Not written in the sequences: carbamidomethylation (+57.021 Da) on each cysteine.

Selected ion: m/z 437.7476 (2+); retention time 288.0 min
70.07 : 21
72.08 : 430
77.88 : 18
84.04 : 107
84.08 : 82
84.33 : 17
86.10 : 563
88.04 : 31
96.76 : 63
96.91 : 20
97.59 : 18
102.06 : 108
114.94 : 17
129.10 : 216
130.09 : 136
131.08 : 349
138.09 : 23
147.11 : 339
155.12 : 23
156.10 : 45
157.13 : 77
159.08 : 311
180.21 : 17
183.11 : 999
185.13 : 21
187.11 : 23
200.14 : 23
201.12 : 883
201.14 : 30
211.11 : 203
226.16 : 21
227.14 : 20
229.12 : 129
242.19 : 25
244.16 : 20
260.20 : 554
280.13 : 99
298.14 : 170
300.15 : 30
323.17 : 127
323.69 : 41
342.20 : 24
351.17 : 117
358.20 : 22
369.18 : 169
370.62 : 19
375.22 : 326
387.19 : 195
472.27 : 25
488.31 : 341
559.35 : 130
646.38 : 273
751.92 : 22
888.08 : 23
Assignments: y1 147.11, y2 260.20, y3 375.22, y4 488.31, y5 559.35, y6 646.38, y6 2+ 323.69, b2 229.12, b4 387.19, y1-H2O 129.10, y1-NH3 130.09, y2-H2O 242.19, y3-NH3 358.20, b2-H2O 211.11, b3-H2O 298.14, b4-H2O 369.18, a1 102.06, a2 201.12, SA-CO internal 131.08, AI-CO internal 157.13, SA internal 159.08, AI internal 185.13, VS internal 187.11, AID internal 300.15, IDL internal 342.20, V immonium 72.08, E-H2O immonium 84.04, K-NH3 immonium 84.08, L/I immonium 86.10, D immonium 88.04
Leading candidate: EVSAIDLK, secure, 99%
Modifications: none; Elemental formula: C38H67N9O14; Share of listed intensity explained: 78%; Bonds covered: 6 of 7; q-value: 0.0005; Source protein: Small ribosomal subunit protein eS1 (TRIADDRAFT_36460, B3S6Y0)

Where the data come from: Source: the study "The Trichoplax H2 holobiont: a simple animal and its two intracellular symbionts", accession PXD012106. The analysed material came from Trichoplax sp. H2. Sample details: material: whole animals. The enzyme used for digestion was trypsin. How were the spectra acquired? On Q Exactive, using HCD.